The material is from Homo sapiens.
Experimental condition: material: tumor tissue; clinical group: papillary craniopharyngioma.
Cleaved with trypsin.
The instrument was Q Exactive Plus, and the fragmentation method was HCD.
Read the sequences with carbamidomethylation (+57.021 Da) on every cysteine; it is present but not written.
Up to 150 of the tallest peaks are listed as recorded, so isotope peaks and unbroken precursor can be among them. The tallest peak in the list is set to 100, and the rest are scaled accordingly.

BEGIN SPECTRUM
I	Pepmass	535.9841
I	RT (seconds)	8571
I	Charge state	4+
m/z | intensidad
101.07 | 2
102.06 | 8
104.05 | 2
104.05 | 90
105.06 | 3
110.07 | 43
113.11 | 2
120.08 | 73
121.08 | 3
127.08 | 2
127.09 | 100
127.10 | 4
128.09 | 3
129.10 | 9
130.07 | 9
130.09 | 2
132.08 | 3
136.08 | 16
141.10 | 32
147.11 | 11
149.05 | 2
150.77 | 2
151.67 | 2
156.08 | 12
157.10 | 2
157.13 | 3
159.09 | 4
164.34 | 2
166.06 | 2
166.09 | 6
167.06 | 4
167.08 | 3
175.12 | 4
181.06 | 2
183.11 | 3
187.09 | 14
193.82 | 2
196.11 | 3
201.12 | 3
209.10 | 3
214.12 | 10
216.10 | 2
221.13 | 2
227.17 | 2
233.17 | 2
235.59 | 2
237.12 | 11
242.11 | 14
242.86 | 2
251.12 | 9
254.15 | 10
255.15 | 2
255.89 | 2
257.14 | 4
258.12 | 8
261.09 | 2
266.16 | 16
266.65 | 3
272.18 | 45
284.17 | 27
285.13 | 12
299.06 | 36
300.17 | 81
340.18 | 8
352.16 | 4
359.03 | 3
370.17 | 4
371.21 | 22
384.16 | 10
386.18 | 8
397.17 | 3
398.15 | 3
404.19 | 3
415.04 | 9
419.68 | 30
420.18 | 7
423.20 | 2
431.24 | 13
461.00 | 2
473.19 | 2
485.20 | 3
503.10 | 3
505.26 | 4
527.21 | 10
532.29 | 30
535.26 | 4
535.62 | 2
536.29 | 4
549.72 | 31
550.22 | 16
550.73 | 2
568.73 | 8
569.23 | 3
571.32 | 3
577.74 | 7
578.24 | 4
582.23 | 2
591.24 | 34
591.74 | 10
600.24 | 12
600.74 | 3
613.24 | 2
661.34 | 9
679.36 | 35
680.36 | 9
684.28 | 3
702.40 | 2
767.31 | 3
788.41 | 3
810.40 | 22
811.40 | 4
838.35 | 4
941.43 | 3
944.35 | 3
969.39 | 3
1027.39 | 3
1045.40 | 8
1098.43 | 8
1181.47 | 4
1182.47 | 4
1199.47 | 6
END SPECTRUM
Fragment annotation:
147.11	y_1 +K
284.17	y_2 +H
431.24	y_3 +F
532.29	y_4 +T
266.65	y_4++
679.36	y_5 +F
340.18	y_5++
810.40	y_6 +M
129.10	y_1-H2O
130.09	y_1-NH3
266.16	y_2-H2O
386.18	internal TFH
398.15	internal MEH
101.07	imm. Q
102.06	imm. E
104.05	imm. M
110.07	imm. H
120.08	imm. F
105.06	imm. M 13C
121.08	imm. F 13C
680.36	y_5 13C
811.40	y_6 13C
Sequence: [Acetyl]-PSQMEHAM[Oxidation]ETMMFTFHK [0.40]; [Acetyl]-PSQM[Oxidation]EHAMETMMFTFHK [0.40]; [Acetyl]-PSQMEHAMETM[Oxidation]MFTFHK [0.05]
The peaks do not settle the modification site.
Taxon: Homo sapiens
Observed mass: 2139.907 Da